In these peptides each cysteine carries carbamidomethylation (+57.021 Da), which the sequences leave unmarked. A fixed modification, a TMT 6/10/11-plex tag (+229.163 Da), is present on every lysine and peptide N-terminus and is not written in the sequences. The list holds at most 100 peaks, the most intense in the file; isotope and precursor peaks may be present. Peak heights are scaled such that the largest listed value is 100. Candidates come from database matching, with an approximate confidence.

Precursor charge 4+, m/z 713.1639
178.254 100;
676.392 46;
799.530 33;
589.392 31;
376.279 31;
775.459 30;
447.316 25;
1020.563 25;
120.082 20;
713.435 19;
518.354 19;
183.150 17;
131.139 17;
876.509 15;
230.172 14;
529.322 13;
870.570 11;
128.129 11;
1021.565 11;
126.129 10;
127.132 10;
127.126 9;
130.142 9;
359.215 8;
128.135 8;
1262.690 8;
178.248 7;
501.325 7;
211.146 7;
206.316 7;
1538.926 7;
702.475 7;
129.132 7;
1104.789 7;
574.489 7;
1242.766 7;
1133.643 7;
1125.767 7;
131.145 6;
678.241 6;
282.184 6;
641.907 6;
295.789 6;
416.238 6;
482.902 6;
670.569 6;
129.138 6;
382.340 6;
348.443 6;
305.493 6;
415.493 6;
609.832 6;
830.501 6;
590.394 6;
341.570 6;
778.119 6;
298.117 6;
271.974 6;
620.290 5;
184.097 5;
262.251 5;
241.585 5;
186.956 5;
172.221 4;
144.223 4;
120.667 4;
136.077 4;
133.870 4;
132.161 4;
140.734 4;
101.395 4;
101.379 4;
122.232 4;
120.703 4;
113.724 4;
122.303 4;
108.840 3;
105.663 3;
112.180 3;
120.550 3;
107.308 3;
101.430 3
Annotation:
m/z 376.279: y1
m/z 447.316: y2
m/z 518.354: y3
m/z 589.392: y4
m/z 702.475: y5
m/z 799.530: y6
m/z 870.570: y7
m/z 359.215: b1
m/z 416.238: b2
m/z 529.322: b3
m/z 676.392: b4
m/z 775.459: b5
m/z 876.509: b6
m/z 1020.563: b8
m/z 1133.643: b9
m/z 1262.690: b10
m/z 501.325: a3
m/z 183.150: int(PI-CO)
m/z 211.146: int(PI)
m/z 282.184: int(API)
m/z 120.082: imm(F)
m/z 230.172: tag ion
m/z 126.129: reporter ion
m/z 127.126: reporter ion
m/z 127.132: reporter ion
m/z 128.129: reporter ion
m/z 128.135: reporter ion
m/z 129.132: reporter ion
m/z 129.138: reporter ion
m/z 130.142: reporter ion
m/z 131.139: reporter ion
m/z 131.145: reporter ion
m/z 590.394: y4 isotope
m/z 1021.565: b8 isotope
Hits: {"EGIFVTSGLEFADTLAVAPIAAAK": 0.99}
Modifications: only the fixed ones
Elemental formula: C126[13C]8H215N27[15N]2O38
Share of listed intensity explained: 58%
Bond coverage: 16 of 23
Neutral mass: 2848.626 Da

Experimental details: Origin (species): Desulfitobacterium hafniense DCB-2. Recorded for this sample: strain: DCB-2; material: cells; extract: OFF-Gel peptide fraction; fraction: 01. Proteins were proteolysed with trypsin. The fragmentation method was HCD, and the measurements were made on Orbitrap Fusion Lumos.